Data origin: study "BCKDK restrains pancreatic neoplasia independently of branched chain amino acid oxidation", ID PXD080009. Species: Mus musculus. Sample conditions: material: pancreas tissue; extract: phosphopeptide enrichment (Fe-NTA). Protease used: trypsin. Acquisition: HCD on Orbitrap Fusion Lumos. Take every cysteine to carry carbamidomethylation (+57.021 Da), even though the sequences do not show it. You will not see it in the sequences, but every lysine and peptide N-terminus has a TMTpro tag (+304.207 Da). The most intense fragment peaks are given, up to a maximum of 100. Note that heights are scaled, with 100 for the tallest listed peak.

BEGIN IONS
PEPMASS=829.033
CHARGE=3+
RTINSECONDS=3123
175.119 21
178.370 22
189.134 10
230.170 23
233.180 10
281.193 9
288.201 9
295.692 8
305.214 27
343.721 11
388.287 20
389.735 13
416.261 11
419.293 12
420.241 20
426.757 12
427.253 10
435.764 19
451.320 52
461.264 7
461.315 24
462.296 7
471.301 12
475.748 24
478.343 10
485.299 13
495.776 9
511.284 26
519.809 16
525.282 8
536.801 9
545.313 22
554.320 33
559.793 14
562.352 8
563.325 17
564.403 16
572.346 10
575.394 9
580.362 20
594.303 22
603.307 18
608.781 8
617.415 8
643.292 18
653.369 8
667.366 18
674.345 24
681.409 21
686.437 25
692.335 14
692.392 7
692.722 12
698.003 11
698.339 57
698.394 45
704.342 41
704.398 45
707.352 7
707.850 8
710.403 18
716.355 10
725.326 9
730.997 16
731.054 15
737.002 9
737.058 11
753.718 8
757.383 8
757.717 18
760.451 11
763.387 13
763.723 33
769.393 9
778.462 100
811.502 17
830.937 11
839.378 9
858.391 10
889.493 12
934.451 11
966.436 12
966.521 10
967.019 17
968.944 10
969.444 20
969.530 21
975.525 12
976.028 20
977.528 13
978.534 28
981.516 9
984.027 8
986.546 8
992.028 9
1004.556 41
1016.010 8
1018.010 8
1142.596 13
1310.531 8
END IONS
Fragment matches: 451.320 = y1 | 580.362 = y2 | 681.409 = y3 | 778.462 = y4 | 389.735 = y4²⁺ | 1004.556 = y6 | 461.315 = b1 | 617.415 = b2 | 562.352 = y2-H2O | 760.451 = y4-H2O | 889.493 = y5-H2O | 986.546 = y6-H2O | 686.437 = b3-H3PO4 | 343.721 = b3-H3PO4²⁺ | 475.748 = b5-H3PO4²⁺ | 525.282 = b6-H3PO4²⁺ | 608.781 = b7-H3PO4²⁺ | 305.214 = tag ion
Candidate peptides:
1) RRS(ph)PS(ph)VS(ph)S(ph)PEPTEK - highly likely, 90%
Modifications: phosphorylation on S3, phosphorylation on S5, phosphorylation on S7 and phosphorylation on S8 | Formula: C80[13C]14H163N23[15N]4O42P4 | Calculated monoisotopic mass: 2484.0750 Da | Share of listed intensity explained: 25% | Cleavages seen: 7 of 13 | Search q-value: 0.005 | Observed mass: 2484.077 Da